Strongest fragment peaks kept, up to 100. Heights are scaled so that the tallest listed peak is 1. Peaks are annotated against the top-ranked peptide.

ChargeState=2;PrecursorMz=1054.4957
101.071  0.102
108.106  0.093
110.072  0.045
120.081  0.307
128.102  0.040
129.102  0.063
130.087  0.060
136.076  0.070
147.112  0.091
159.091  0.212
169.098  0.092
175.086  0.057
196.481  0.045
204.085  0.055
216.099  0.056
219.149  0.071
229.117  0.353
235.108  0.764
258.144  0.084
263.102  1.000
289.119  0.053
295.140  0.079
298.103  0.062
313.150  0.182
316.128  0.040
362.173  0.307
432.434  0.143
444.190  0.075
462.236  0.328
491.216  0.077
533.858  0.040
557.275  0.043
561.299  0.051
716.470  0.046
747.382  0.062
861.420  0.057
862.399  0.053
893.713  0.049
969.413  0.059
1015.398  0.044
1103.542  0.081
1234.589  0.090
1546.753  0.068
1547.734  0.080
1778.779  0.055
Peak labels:
147.112 y1
462.236 y3
561.299 y4
747.382 y5
861.420 y6
1103.542 y8
1234.589 y9
1546.753 y12
263.102 b2
362.173 b3
491.216 b4
129.102 y1-18
130.087 y1-17
258.144 y2-18
235.108 a2
169.098 internal AP
216.099 internal SQ
229.117 internal VE
295.140 internal PSQ-18
313.150 internal PSQ
316.128 internal WE
444.190 internal PSQM
557.275 internal PSQML
101.071 Imm-Q
120.081 Imm-F
159.091 Imm-W
Sequences that fit:
1) DFVEAPSQMLENWVWEK - confident
PTMs: none; Elemental formula: C97H138N22O29S; Theoretical neutral mass: 2106.9721 Da; Matched intensity: 80%; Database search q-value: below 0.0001; Protein match: Thimet oligopeptidase (Thop1, Q8C1A5); Organism: Mus musculus; Observed mass: 2106.977 Da; Order not shown by the fragments: D1-F2, P6-Q8, L10-E11, W15-E16

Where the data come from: Taxon: Mus musculus. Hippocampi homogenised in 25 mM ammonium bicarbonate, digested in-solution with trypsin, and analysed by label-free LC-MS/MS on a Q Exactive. Recorded for this sample: strain: C57BL/6J; material: hippocampus; time: 7 days after status epilepticus induction. Protein cleavage by trypsin. The mass spectrometer was Q Exactive.